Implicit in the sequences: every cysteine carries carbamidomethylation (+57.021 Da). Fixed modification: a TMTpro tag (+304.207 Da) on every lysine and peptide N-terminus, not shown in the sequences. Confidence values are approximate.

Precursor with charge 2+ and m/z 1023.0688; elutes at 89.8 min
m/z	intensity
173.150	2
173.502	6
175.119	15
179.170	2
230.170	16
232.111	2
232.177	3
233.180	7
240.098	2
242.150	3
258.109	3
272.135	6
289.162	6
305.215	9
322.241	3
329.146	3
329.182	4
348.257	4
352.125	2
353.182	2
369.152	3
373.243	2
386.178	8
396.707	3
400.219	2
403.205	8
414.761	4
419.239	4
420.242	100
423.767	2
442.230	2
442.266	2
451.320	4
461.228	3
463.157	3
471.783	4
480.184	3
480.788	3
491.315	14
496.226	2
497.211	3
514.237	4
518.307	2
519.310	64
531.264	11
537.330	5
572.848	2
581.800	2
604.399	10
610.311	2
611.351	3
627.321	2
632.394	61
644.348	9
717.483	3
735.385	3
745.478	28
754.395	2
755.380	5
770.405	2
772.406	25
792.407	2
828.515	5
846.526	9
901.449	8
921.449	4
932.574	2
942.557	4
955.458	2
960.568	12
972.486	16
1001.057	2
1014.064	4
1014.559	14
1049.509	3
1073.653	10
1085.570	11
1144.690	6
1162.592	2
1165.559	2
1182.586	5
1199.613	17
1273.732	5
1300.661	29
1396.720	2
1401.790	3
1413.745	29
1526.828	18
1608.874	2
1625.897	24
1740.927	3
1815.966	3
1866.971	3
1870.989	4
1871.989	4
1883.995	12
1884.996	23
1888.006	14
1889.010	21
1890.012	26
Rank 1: DVILTNLAEQLQNNR
Reliability: 99%
Other candidates: none
Modified residues: only the fixed ones | Precursor mass error: -0.3 ppm | Share of listed intensity explained: 73% | Order not shown by the fragments: none
What each peak is: y1 175.119; internal EQ-H2O 240.098; internal QL 242.150; internal EQ 258.109; y2-NH3 272.135; y2 289.162; intact tag 305.215; internal AEQ 329.146; internal LTN 329.182; y3-NH3 386.178; internal TNLA 400.219; y3 403.205; b1 420.242; internal LAEQ 442.230; internal ILTN 442.266; a2 491.315; y4-NH3 514.237; b2 519.310; y4 531.264; a3 604.399; y5-NH3 627.321; b3 632.394; y5 644.348; a4 717.483; b4 745.478; y6-NH3 755.380; y6 772.406; b5-H2O 828.515; b5 846.526; y7 901.449; a6 932.574; b6-H2O 942.557; y8-NH3 955.458; b6 960.568; y8 972.486; parent-H2O²⁺ 1014.064; parent-NH3²⁺ 1014.559; b7 1073.653; y9 1085.570; b8 1144.690; y10-NH3 1182.586; y10 1199.613; b9 1273.732; y11 1300.661; y12-NH3 1396.720; b10 1401.790; y12 1413.745; y13 1526.828; y14-NH3 1608.874; y14 1625.897

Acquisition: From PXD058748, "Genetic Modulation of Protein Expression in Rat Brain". This sample is of Rattus norvegicus origin. Experimental condition: material: whole brain. Digestion was done with trypsin. Instrument: Orbitrap Fusion; fragmentation: HCD.